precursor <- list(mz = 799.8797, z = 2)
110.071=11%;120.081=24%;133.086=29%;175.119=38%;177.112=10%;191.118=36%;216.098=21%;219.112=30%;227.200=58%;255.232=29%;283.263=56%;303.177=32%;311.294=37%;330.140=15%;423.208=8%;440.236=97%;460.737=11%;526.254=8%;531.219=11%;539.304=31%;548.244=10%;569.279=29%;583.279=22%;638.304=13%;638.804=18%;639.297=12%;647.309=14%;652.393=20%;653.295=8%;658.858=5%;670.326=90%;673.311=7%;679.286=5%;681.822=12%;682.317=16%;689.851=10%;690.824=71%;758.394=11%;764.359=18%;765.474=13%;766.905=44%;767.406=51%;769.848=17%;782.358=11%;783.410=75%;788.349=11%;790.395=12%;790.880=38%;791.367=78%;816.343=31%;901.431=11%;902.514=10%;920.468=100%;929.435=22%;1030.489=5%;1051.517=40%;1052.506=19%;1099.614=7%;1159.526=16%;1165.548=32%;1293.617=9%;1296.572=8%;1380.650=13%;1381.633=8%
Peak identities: 175.119 is y1, 303.177 is y2, 440.236 is y3, 569.279 is y4, 670.326 is y5, 783.410 is y6, 920.468 is y7, 460.737 is y7^2+, 1051.517 is y8, 526.254 is y8^2+, 1165.548 is y9, 583.279 is y9^2+, 1293.617 is y10, 647.309 is y10^2+, 1380.650 is y11, 690.824 is y11^2+, 764.359 is y12^2+, 219.112 is b2, 548.244 is b5, 679.286 is b6, 816.343 is b7, 929.435 is b8, 1159.526 is b10, 1296.572 is b11, 423.208 is y3-NH3, 653.295 is y5-NH3, 638.304 is y10-H2O^2+, 681.822 is y11-H2O^2+, 682.317 is y11-NH3^2+, 531.219 is b5-NH3, 191.118 is a2, 788.349 is a7, 901.431 is a8, 791.367 is p-NH3^2+, 216.098 is internal-SQ, 330.140 is internal-SQN, 110.071 is immonium H, 120.081 is immonium F, 638.804 is y10-H2O^2+ M+1
Shortlist:
- AFSQNMHLTEHQR, 99%
Bond coverage: 12 of 12

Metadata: Taxonomy: Homo sapiens. Digest: trypsin. Fragmentation: HCD.